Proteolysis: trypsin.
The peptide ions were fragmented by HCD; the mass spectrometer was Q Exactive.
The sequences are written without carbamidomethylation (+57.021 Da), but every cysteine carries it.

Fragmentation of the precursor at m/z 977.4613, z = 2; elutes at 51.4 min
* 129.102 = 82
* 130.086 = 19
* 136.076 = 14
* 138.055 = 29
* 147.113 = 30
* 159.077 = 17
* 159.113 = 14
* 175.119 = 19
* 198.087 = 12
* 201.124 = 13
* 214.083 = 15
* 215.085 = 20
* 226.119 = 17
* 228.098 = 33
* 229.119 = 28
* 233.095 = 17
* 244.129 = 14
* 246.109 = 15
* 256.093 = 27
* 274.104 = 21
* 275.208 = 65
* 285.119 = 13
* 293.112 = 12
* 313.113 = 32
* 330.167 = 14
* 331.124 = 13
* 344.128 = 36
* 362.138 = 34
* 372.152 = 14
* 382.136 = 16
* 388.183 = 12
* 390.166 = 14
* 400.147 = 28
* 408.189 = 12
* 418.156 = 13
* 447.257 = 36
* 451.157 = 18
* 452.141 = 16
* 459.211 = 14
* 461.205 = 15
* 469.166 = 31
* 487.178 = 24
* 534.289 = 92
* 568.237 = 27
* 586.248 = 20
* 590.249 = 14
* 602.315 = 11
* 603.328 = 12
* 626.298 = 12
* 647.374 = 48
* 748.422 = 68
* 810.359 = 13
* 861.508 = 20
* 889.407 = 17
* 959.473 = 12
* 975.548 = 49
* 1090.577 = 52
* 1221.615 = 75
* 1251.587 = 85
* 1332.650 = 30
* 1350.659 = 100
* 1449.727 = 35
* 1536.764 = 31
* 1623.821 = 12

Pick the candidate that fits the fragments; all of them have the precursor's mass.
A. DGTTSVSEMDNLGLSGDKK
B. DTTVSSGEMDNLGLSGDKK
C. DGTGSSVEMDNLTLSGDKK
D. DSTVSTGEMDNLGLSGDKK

C fits best.

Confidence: 0.99
What each peak is:
- 129.102: y_1-18
- 130.086: y_1-17
- 147.113: y_1
- 159.077: internal GT
- 201.124: internal LS
- 229.119: internal VE
- 244.129: internal DK
- 246.109: a_3
- 256.093: b_3-18
- 274.104: b_3
- 275.208: y_2
- 313.113: b_4-18
- 331.124: b_4
- 388.183: internal SGDK
- 390.166: a_5
- 400.147: b_5-18
- 418.156: b_5
- 447.257: y_4
- 487.178: b_6-18
- 534.289: y_5
- 586.248: b_7-18
- 647.374: y_6
- 748.422: y_7
- 861.508: y_8
- 975.548: y_9
- 1090.577: y_10
- 1221.615: y_11
- 1332.650: y_12-18
- 1350.659: y_12
- 1449.727: y_13
- 1536.764: y_14